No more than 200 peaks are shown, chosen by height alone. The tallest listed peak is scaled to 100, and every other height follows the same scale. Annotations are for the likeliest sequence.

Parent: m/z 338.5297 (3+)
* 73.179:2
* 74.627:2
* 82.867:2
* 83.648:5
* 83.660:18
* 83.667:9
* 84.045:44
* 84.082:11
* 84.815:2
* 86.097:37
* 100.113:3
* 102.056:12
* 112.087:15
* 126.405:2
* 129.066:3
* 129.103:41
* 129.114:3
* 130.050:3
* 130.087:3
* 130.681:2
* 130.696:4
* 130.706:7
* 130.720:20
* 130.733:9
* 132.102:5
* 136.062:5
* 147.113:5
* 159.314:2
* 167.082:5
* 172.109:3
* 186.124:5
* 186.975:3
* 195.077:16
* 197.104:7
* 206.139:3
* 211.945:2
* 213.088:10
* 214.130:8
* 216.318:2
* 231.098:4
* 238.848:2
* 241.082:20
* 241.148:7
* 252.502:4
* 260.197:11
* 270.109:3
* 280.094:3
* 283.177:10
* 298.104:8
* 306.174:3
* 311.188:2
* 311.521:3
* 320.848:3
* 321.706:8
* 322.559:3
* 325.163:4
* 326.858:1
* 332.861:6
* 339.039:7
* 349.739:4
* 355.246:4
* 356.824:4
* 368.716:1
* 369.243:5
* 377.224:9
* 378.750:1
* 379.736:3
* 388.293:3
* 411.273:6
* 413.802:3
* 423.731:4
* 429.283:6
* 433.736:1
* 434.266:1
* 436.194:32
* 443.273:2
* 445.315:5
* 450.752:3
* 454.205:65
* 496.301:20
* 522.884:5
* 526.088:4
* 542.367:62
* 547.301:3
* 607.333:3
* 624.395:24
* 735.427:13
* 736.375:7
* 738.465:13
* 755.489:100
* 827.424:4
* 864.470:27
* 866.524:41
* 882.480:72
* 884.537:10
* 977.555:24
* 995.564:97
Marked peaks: 132.10 y1 | 260.20 y2 | 388.29 y3 | 445.32 y4 | 542.37 y5 | 349.74 y6++ | 755.49 y7 | 252.50 y7+++ | 884.54 y8 | 882.48 b8 | 738.47 y7-NH3 | 866.52 y8-H2O | 241.08 b2-H2O | 298.10 b3-H2O | 454.21 b4-H2O | 736.38 b7-H2O | 864.47 b8-H2O | 102.06 a1 | 231.10 a2 | 186.12 int. GK | 214.13 int. GR | 283.18 int. PGK | 411.27 int. PGKK | 84.05 E-H2O immonium | 84.08 K-NH3 immonium | 86.10 L/I immonium | 112.09 R-NH3 immonium | 129.11 R immonium
Matches:
- EEGRPGKKL, probability 99%
PTMs: none; Monoisotopic mass: 1012.5665 Da; Mass error: +0.7 ppm; Bonds covered: 8 of 8; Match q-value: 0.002; Protein match: Chromodomain-helicase-DNA-binding protein 4 (CHD4, Q14839); Protein positions: 681-689

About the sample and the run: The sample material stems from Homo sapiens. The peptides were analyzed without enzymatic digestion. MS/MS acquired on Q Exactive HF.